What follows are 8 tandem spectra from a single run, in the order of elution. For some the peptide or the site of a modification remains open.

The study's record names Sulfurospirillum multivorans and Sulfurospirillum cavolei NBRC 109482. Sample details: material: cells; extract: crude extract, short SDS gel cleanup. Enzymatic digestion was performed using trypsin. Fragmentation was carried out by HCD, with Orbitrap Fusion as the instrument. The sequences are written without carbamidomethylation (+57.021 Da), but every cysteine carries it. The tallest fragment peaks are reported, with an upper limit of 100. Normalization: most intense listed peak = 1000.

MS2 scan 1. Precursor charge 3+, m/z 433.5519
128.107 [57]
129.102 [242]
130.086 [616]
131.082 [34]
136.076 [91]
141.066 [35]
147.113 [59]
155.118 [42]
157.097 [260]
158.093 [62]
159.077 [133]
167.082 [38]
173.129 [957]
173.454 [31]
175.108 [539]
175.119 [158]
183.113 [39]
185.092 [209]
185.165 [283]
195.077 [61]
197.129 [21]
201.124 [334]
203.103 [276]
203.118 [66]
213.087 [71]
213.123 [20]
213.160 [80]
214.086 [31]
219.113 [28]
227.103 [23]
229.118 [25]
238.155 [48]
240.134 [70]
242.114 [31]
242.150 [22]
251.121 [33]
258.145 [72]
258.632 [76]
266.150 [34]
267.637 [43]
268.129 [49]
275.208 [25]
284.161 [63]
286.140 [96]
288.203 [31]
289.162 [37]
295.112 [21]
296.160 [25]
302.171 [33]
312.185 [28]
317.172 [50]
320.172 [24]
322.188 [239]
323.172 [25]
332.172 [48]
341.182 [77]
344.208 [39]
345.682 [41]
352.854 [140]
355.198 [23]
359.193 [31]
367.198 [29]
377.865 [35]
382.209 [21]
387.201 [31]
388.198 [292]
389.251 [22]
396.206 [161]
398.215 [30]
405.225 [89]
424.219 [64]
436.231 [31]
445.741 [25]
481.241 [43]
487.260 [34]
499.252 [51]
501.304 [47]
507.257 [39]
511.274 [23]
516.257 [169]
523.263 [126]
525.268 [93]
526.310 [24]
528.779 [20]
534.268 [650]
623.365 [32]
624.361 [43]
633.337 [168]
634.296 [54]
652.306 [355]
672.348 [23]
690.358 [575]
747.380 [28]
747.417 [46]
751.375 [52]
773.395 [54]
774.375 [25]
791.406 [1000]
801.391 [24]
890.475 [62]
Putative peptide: none found
Seems to contain ions of: LVESFGGR, charge 2, m/z 432.73; its peaks: y1 175.119, b2 213.160, y3 289.162, y4 436.231, y5 523.263, y6 652.306, y7 751.375

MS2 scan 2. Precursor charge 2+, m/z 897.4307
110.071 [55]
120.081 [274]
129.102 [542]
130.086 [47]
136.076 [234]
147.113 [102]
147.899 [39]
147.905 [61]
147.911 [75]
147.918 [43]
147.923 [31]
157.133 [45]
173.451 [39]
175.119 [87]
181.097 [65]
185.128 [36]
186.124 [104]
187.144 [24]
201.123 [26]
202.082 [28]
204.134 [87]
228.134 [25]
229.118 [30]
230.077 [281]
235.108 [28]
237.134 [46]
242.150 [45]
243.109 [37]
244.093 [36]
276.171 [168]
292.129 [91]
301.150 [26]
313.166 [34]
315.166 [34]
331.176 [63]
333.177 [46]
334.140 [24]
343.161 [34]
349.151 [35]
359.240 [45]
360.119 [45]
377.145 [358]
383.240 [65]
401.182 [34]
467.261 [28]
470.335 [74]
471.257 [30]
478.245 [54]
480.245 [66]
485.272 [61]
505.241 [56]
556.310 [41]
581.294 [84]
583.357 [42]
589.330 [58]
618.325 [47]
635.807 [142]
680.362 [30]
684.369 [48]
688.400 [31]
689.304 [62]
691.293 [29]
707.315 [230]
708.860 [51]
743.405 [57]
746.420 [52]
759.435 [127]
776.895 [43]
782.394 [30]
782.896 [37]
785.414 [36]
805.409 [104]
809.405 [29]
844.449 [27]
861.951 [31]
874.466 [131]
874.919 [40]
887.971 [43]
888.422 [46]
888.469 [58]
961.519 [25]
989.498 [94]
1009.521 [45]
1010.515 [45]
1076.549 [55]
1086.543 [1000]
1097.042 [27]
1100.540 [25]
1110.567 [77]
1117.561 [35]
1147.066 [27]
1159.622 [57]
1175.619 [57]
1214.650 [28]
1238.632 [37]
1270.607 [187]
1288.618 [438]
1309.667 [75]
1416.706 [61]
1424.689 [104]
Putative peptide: no confident match
Seems to contain ions of: ALGKDAQTLSEVTFEGK, charge 2, m/z 897.47; its peaks: y1 147.113, b2 185.128, y2 204.134, b3 242.150, y3 333.177, y4 480.245, b5 485.272, b6 556.310, y5 581.294, y6 680.362, b7 684.369, b8 785.414, y7 809.405, y9 1009.521, y10 1110.567, y11 1238.632, y12 1309.667, y13 1424.689

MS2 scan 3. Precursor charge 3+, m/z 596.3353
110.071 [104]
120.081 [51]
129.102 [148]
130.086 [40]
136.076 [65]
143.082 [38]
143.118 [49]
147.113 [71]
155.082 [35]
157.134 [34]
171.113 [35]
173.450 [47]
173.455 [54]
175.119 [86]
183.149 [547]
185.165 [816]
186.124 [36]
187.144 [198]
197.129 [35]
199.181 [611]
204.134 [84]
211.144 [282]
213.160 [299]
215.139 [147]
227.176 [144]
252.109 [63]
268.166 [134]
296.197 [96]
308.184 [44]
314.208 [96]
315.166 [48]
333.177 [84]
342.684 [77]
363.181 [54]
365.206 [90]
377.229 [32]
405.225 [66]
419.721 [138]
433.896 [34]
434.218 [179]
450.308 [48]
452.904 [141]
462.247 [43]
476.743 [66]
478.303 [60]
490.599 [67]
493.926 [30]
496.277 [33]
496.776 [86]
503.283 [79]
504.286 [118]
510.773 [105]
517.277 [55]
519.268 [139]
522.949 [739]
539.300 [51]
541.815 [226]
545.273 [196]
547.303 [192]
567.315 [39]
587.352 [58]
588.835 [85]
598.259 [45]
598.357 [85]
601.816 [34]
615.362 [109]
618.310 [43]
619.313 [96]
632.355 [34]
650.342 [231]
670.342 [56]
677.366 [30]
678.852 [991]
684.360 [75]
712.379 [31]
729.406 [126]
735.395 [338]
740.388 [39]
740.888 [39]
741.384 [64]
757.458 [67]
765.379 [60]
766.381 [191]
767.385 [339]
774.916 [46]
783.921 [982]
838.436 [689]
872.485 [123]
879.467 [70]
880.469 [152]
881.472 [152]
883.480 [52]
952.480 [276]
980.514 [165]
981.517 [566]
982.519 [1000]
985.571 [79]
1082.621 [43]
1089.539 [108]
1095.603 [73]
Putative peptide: no peptide assigned
Seems to contain ions of: VITLFDGIEGK, charge 2, m/z 596.34; its peaks: y1 147.113, y2 204.134, b2 213.160, b3 314.208, y3 333.177, y5 503.283, y6 618.310, y7 765.379

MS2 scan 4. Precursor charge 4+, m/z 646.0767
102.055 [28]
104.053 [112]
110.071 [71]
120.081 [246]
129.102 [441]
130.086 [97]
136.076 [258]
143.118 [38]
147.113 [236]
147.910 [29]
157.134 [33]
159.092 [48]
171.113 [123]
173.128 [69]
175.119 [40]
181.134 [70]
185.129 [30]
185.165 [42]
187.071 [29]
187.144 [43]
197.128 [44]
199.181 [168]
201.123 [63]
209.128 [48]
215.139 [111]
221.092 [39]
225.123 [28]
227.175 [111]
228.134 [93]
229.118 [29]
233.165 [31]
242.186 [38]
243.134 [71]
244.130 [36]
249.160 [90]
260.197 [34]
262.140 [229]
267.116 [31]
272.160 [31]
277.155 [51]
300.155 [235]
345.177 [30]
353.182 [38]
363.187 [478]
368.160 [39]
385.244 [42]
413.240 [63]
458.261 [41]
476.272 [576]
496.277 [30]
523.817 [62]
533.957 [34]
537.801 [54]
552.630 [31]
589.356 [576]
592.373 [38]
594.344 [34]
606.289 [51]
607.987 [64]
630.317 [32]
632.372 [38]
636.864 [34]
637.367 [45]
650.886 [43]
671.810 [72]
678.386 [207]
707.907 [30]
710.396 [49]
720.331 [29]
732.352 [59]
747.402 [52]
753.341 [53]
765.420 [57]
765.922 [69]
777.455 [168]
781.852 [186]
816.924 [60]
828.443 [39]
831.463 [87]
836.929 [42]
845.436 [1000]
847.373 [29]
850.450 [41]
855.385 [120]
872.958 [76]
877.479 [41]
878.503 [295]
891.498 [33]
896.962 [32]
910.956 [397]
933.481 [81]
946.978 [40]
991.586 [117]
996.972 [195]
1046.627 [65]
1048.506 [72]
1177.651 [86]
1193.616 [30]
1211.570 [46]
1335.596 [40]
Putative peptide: no confident match

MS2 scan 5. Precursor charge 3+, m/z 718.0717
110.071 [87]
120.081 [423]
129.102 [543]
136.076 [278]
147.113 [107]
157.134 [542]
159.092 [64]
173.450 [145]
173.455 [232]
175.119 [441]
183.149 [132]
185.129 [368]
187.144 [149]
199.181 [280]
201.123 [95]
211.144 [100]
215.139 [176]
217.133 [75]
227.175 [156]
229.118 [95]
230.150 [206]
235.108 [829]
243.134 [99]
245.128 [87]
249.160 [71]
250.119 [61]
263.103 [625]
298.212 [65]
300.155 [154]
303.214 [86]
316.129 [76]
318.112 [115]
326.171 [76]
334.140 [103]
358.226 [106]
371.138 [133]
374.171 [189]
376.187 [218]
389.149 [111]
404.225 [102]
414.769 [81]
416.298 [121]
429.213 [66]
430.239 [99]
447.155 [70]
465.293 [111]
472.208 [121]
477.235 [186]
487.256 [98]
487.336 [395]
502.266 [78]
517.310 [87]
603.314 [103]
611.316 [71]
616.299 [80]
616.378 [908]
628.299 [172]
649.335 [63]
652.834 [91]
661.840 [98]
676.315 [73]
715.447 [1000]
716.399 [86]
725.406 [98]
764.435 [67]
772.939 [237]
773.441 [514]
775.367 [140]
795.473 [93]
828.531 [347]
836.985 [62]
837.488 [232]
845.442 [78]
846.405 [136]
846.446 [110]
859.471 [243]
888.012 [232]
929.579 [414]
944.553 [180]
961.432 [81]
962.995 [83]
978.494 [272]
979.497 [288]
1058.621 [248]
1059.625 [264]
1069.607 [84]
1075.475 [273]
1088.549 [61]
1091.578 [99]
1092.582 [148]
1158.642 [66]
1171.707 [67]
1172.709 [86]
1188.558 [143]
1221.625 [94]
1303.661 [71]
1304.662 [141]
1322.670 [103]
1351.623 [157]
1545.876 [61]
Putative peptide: none found
Seems to contain ions of: ALADMAEVYINDAFGVCHR, charge 3, m/z 718.00; its peaks: y1 175.119, b2 185.129, y3 472.208, y5 628.299, y6 775.367, y7 846.405, y8 961.432, y9 1075.475, y10 1188.558, y11 1351.623

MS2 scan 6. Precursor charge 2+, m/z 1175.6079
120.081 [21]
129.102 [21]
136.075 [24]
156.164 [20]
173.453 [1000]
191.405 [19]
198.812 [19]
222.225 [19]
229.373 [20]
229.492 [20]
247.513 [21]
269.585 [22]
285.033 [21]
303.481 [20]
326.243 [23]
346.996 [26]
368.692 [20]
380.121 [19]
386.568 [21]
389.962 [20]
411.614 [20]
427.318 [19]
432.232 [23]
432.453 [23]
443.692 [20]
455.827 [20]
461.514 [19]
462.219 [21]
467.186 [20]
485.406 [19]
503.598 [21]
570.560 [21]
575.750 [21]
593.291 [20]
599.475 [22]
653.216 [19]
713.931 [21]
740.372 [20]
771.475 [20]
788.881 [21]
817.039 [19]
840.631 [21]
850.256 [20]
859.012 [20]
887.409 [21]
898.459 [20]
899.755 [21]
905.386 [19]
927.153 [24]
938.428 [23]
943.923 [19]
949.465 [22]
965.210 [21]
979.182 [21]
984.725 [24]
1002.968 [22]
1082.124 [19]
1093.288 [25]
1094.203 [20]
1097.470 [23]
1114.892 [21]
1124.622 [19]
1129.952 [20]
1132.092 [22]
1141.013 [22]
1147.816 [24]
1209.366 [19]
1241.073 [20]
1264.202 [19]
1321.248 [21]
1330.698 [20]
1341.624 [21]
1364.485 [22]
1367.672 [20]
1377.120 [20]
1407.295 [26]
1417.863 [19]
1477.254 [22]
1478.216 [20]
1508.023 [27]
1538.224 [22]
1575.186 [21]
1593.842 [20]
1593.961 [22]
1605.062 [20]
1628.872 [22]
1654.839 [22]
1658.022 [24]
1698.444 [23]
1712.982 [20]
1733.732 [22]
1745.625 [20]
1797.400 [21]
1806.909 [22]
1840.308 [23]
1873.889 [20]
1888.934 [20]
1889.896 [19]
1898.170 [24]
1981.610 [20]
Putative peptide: no peptide assigned

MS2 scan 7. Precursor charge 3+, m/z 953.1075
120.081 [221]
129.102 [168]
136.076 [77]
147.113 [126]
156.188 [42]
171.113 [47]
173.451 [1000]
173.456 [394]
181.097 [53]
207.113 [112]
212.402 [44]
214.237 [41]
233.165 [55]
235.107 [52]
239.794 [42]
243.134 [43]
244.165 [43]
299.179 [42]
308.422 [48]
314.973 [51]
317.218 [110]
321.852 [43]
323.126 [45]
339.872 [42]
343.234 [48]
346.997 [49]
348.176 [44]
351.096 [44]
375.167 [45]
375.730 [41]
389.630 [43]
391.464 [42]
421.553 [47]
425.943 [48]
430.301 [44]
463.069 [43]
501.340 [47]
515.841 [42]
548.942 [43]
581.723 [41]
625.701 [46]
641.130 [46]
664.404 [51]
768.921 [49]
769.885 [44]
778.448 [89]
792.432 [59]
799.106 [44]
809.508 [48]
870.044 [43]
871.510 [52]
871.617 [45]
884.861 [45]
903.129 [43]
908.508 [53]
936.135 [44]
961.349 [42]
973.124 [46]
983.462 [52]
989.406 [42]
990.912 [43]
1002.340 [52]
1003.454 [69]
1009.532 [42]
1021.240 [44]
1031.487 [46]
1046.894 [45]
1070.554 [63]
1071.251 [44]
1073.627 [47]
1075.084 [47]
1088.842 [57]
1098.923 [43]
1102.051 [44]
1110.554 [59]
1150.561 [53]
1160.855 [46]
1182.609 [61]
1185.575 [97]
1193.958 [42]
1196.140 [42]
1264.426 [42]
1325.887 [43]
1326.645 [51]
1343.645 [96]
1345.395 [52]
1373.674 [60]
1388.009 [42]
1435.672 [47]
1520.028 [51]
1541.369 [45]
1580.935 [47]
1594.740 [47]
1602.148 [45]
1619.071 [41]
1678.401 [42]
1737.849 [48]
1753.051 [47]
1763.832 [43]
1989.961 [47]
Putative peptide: no reliable match

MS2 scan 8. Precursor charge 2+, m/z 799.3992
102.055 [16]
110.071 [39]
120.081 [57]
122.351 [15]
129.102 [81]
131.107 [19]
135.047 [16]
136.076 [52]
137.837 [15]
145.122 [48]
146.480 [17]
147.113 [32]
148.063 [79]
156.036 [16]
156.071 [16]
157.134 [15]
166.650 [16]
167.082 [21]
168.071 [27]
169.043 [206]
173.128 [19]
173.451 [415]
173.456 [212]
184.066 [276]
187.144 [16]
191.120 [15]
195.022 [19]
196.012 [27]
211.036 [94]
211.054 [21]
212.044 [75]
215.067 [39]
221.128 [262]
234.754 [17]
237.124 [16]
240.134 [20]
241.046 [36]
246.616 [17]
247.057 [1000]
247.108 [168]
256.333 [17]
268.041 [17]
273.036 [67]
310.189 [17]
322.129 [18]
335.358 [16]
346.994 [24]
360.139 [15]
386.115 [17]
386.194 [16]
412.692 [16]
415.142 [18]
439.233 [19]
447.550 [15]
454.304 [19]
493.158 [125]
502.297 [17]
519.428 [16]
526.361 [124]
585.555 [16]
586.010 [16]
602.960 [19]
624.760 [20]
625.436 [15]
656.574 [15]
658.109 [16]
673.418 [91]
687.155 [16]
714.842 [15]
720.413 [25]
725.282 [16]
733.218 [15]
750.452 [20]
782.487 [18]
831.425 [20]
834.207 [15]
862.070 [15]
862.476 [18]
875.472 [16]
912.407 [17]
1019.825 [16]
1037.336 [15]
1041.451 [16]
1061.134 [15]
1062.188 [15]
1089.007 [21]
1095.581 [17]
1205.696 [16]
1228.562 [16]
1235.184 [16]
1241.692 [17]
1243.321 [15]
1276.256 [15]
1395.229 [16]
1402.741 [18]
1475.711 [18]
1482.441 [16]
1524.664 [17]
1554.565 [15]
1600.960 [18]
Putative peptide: not identified